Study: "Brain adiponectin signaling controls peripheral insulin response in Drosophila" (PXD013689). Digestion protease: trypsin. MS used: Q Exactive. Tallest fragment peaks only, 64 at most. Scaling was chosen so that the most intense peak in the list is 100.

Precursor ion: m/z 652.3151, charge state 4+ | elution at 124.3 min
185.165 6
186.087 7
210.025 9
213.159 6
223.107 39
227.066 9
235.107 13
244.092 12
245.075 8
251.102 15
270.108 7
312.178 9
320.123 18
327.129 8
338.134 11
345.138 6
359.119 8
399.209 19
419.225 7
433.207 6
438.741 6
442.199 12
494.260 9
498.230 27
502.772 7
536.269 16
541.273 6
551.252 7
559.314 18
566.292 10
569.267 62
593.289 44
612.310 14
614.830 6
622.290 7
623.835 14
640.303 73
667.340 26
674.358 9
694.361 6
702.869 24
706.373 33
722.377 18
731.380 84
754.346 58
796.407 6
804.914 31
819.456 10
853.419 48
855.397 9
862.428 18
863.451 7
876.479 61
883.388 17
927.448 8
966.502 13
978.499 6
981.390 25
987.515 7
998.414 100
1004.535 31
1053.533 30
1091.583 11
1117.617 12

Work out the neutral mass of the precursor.
Evaluating 4 × (m/z − 1.00728) gives 2605.231 Da.

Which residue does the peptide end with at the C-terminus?
R, that is, arginine.

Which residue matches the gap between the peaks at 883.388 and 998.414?
The gap comes to 115.026. The residue that fits is aspartate (D), residue mass 115.027.

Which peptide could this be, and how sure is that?
(pyro)-QRTEAANEDFGGTELQGLLGHSHR, high, 99%

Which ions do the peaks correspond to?
998.414 -> b9, 731.380 -> y14 2+, 640.303 -> b6, 569.267 -> b5, 876.479 -> y8, 754.346 -> b7, 853.419 -> y16-H2O 2+, 593.289 -> y5, 706.373 -> y6, 804.914 -> y15 2+, 1004.535 -> y9, 498.230 -> b4, 981.390 -> b9-NH3, 702.869 -> y13 2+, 399.209 -> y3, 559.314 -> y10 2+, 320.123 -> int DFG, 722.377 -> y14-H2O 2+, 862.428 -> y16 2+, 883.388 -> b8, 536.269 -> y4, 612.310 -> a6, 623.835 -> y11 2+, 1117.617 -> y10, 442.199 -> b8 2+, 244.092 -> int NE, 819.456 -> y7, 674.358 -> y12 2+, 494.260 -> y9-NH3 2+, 312.178 -> y2, 855.397 -> a8, 227.066 -> int ED-H2O, 245.075 -> int ED, 359.119 -> int NED, 502.772 -> y9 2+, 622.290 -> b6-H2O, 551.252 -> b5-H2O, 987.515 -> y9-NH3, 186.087 -> int AN, 438.741 -> y8 2+, 614.830 -> y11-H2O 2+, 345.138 -> int GGTE, 694.361 -> y13-NH3 2+, 796.407 -> y15-NH3 2+, 541.273 -> a5

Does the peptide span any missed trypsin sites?
The missed-cleavage count is 1, with no cut after R2.

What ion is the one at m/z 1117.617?
The peak at m/z 1117.617 comes from y10, that is, the last 10 residues (LQGLLGHSHR), charge 1+.

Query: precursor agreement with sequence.
The error is +1.7 ppm, given a calculated m/z of 652.3140.

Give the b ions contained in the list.
b4, b5, b6, b7, b8 and b9.